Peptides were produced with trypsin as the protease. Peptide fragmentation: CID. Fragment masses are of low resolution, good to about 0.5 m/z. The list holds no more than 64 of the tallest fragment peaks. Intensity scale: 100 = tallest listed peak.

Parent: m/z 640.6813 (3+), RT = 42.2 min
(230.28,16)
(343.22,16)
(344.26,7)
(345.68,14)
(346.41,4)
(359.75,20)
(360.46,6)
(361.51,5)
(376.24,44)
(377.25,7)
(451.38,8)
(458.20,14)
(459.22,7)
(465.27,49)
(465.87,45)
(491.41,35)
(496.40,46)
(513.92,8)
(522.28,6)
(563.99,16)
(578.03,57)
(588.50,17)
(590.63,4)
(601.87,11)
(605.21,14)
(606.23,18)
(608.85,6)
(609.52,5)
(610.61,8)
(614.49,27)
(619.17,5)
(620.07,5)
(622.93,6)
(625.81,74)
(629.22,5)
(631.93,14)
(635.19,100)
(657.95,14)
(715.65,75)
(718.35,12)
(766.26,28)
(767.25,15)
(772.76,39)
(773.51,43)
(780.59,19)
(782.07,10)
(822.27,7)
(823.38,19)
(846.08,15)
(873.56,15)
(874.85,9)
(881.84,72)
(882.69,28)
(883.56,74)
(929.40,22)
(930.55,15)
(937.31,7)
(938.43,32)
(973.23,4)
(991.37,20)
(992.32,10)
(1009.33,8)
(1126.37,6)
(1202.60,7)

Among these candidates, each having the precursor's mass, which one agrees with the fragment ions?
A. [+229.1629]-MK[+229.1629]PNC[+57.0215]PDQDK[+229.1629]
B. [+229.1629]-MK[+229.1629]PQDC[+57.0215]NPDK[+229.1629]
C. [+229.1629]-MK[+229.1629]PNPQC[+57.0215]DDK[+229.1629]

C. Counting the matched b and y ions gives 15 for A, 12 for B and 19 for C.

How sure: confident
Peak annotations:
| m/z | ion |
|---|---|
| 359.75 | b2^2 |
| 376.24 | y1 |
| 377.25 | y1 M+1 |
| 465.27 | b4^2 |
| 491.41 | y2 |
| 496.40 | y6^2 |
| 513.92 | b5^2 |
| 578.03 | b6^2 |
| 601.87 | y8^2 |
| 606.23 | y3 |
| 657.95 | b7^2 |
| 715.65 | b8^2 |
| 718.35 | b2 |
| 766.26 | y4 |
| 767.25 | y4 M+1 |
| 772.76 | b9^2 |
| 780.59 | y9^2 |
| 929.40 | b4 |
| 930.55 | b4 M+1 |
| 991.37 | y6 |
| 992.32 | y6 M+1 |
| 1202.60 | y8 |